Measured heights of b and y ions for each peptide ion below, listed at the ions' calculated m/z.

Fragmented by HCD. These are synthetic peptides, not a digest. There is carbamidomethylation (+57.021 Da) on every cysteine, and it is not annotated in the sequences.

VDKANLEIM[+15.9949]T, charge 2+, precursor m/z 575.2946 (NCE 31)
120.066	31	y1
215.103	13	b2
267.101	98	y2
343.198	13	b3
380.185	29	y3
385.706	30	b7^2+
414.235	20	b4
442.248	6	b8^2+
528.278	21	b5
641.362	38	b6
770.404	100	b7
883.488	66	b8
935.487	8	y8
1030.524	6	b9

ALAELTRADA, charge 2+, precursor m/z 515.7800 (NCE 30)
185.128	63	b2
205.082	4	y2
256.166	16	b3
323.680	2	y6^2+
385.208	8	b4
423.719	2	y8^2+
432.220	7	y4
471.256	1	b9^2+
480.261	2	y9^2+
533.268	32	y5
646.352	48	y6
755.441	3	b7
775.394	43	y7
826.478	2	b8
846.432	100	y8
959.516	2	y9

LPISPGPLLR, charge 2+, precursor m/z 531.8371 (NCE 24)
175.119	2	y1
211.144	32	b2
324.228	14	b3
326.711	10	y6^2+
370.227	4	y7^2+
411.260	23	b4
426.769	2	y8^2+
475.295	100	y9^2+
498.340	2	y4
555.361	4	y5
652.414	56	y6
739.446	45	y7
852.530	27	y8
949.583	4	y9

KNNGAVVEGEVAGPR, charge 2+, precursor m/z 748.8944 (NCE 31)
175.119	11	y1
243.145	16	b2
329.193	16	y3
357.188	11	b3
400.230	11	y4
485.247	16	b5
499.299	16	y5
584.315	21	b6
683.383	11	b7
685.363	53	y7
814.405	68	y8
913.474	100	y9
1012.542	68	y10
1083.579	21	y11
1140.601	37	y12
1254.644	58	y13
1368.687	47	y14

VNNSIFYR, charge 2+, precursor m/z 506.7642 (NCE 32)
175.119	37	y1
214.119	32	b2
328.162	5	b3
338.182	17	y2
415.194	2	b4
485.251	66	y3
598.335	41	y4
685.367	47	y5
799.410	100	y6
913.453	61	y7

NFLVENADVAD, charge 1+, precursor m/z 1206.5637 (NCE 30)
205.082	2	y2
262.119	45	b2
304.150	1	y3
375.203	100	b3
474.271	22	b4
603.314	10	b5
717.357	3	b6
733.300	1	y7
788.394	13	b7
903.421	6	b8
1002.489	2	b9

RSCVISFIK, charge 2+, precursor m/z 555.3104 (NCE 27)
147.113	72	y1
260.197	34	y2
308.665	4	b5^2+
352.181	13	b6^2+
404.171	1	b3
407.265	8	y3
425.716	2	b7^2+
482.258	2	b8^2+
494.297	11	y4
503.239	6	b4
607.381	2	y5
616.324	20	b5
703.356	35	b6
850.424	100	b7
953.512	3	y8
963.508	75	b8

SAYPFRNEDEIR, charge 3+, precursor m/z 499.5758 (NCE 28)
159.076	7	b2
175.119	2	y1
288.203	6	y2
322.140	2	b3
417.246	3	y3
466.233	1	y7^2+
532.273	1	y4
539.767	6	y8^2+
588.294	100	y9^2+
661.315	2	y5
661.804	1	b11^2+
669.826	42	y10^2+
705.344	5	y11^2+